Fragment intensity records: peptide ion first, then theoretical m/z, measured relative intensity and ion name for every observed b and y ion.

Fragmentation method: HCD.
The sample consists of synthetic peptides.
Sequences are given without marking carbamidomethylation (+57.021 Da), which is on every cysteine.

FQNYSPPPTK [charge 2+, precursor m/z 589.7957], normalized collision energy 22
(147.113, 4%) y1, (248.160, 1%) y2, (276.134, 78%) b2,
(345.213, 7%) y3, (390.177, 18%) b3, (442.266, 11%) y4,
(452.232, 1%) y8 2+, (516.261, 12%) y9 2+, (539.319, 53%) y5,
(553.241, 14%) b4, (626.351, 44%) y6, (640.273, 14%) b5,
(737.325, 3%) b6, (789.414, 22%) y7, (834.378, 3%) b7,
(903.457, 100%) y8, (931.431, 1%) b8, (1031.516, 1%) y9,
(1032.479, 3%) b9

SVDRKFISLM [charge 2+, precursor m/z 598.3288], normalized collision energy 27
(150.058, 29%) y1, (187.108, 24%) b2, (263.142, 39%) y2,
(350.174, 16%) y3, (423.745, 26%) b7 2+, (447.765, 23%) y7 2+,
(467.261, 38%) b8 2+, (505.279, 7%) y8 2+, (523.803, 86%) b9 2+,
(586.331, 14%) b5, (733.399, 37%) b6, (846.483, 100%) b7,
(933.515, 46%) b8, (1009.550, 13%) y8, (1046.599, 18%) b9

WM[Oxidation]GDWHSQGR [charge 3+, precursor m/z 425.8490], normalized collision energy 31
(175.119, 12%) y1, (224.119, 2%) y4 2+, (232.140, 10%) y2,
(292.649, 30%) y5 2+, (334.122, 3%) b2, (360.199, 14%) y3,
(385.688, 24%) y6 2+, (443.202, 6%) y7 2+, (447.231, 100%) y4,
(471.712, 18%) y8 2+, (545.230, 15%) y9 2+, (584.290, 41%) y5,
(770.369, 12%) y6, (885.396, 3%) y7, (942.418, 3%) y8

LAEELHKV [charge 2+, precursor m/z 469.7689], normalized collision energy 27
(118.086, 73%) y1, (185.128, 88%) b2, (246.181, 39%) y2,
(413.227, 86%) y7 2+, (754.409, 100%) y6, (825.446, 76%) y7

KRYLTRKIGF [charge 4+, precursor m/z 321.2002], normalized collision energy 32
(166.086, 100%) y1, (223.108, 29%) y2, (273.505, 7%) b6 3+,
(285.203, 6%) b2, (361.221, 26%) y6 2+, (385.233, 35%) y9 3+,
(409.753, 64%) b6 2+, (417.763, 19%) y7 2+, (473.801, 13%) b7 2+,
(662.398, 25%) b5, (721.436, 23%) y6, (834.520, 11%) y7

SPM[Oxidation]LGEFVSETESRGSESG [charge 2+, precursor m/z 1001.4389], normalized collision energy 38
(185.092, 30%) b2, (332.127, 47%) b3, (445.212, 21%) b4,
(631.276, 12%) b6, (679.301, 62%) y7, (808.343, 14%) y8,
(909.391, 49%) y9, (909.397, 49%) y17 2+, (1038.433, 22%) y10,
(1125.465, 100%) y11, (1224.534, 46%) y12, (1371.602, 62%) y13,
(1500.645, 15%) y14, (1557.666, 74%) y15, (1670.750, 26%) y16

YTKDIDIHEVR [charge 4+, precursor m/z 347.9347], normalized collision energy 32
(175.119, 47%) y1, (270.648, 100%) y4 2+, (274.187, 45%) y2,
(327.190, 30%) y5 2+, (375.540, 3%) y9 3+, (384.704, 25%) y6 2+,
(403.230, 68%) y3, (409.223, 3%) y10 3+, (441.246, 13%) y7 2+,
(498.759, 23%) y8 2+, (508.240, 4%) b4, (540.289, 77%) y4,
(562.807, 6%) y9 2+, (653.373, 21%) y5, (768.400, 53%) y6,
(881.484, 5%) y7, (996.511, 4%) y8

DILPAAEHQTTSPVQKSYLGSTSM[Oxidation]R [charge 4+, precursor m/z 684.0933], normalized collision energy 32
(175.119, 3%) y1, (229.118, 100%) b2, (342.202, 12%) b3,
(409.186, 3%) y3, (490.585, 2%) y13 3+, (510.234, 3%) y4,
(573.285, 10%) y10 2+, (597.266, 9%) y5, (637.314, 4%) y11 2+,
(654.288, 37%) y6, (675.334, 8%) y18 3+, (681.338, 2%) b13 2+,
(686.848, 2%) y12 2+, (710.372, 1%) b7, (718.348, 3%) y19 3+,
(735.375, 17%) y13 2+, (742.027, 6%) y20 3+, (765.706, 13%) y21 3+,
(767.372, 23%) y7, (778.891, 6%) y14 2+, (798.057, 65%) y22 3+,
(829.414, 6%) y15 2+, (835.752, 14%) y23 3+, (847.431, 2%) b8,
(879.938, 8%) y16 2+, (930.435, 15%) y8, (943.967, 6%) y17 2+,
(1012.497, 7%) y18 2+, (1017.467, 33%) y9, (1077.018, 2%) y19 2+,
(1112.537, 3%) y20 2+, (1145.562, 9%) y10, (1148.055, 3%) y21 2+,
(1264.617, 1%) b12, (1273.620, 3%) y11, (1361.670, 2%) b13

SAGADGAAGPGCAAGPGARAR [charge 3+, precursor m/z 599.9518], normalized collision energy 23
(159.076, 2%) b2, (216.098, 2%) b3, (287.135, 1%) b4,
(402.162, 1%) b5, (530.221, 1%) b7, (570.788, 2%) y12 2+,
(599.299, 100%) y13 2+, (601.258, 1%) b8, (634.817, 8%) y14 2+,
(670.336, 3%) y15 2+, (698.847, 7%) y16 2+, (756.360, 9%) y17 2+,
(791.879, 1%) y18 2+, (820.390, 5%) y19 2+

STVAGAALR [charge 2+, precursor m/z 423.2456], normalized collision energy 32
(175.119, 68%) y1, (189.087, 19%) b2, (288.155, 5%) b3,
(288.203, 6%) y2, (359.240, 5%) y3, (430.277, 6%) y4,
(487.299, 58%) y5, (558.336, 100%) y6, (657.404, 45%) y7,
(758.452, 2%) y8

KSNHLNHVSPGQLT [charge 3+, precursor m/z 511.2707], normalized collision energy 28
(120.066, 33%) y1, (233.150, 13%) y2, (290.664, 1%) b5 2+,
(330.177, 1%) b3, (347.685, 1%) b6 2+, (416.215, 4%) b7 2+,
(465.749, 7%) b8 2+, (467.236, 1%) b4, (509.265, 16%) b9 2+,
(515.282, 1%) y5, (557.791, 2%) b10 2+, (580.320, 1%) b5,
(586.302, 22%) b11 2+, (602.314, 1%) y6, (650.331, 100%) b12 2+,
(694.363, 1%) b6, (706.873, 20%) b13 2+, (831.422, 2%) b7,
(930.490, 5%) b8, (1017.522, 6%) b9, (1171.597, 1%) b11

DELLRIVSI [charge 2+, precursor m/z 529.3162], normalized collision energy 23
(132.102, 19%) y1, (219.134, 100%) y2, (245.077, 50%) b2,
(314.177, 1%) b5 2+, (318.202, 5%) y3, (358.161, 20%) b3,
(370.719, 8%) b6 2+, (407.281, 9%) y7 2+, (420.253, 7%) b7 2+,
(431.286, 2%) y4, (463.769, 14%) b8 2+, (471.245, 3%) b4,
(471.803, 1%) y8 2+, (587.388, 21%) y5, (627.346, 12%) b5,
(700.472, 37%) y6, (740.430, 27%) b6, (813.556, 42%) y7,
(839.499, 99%) b7, (926.531, 29%) b8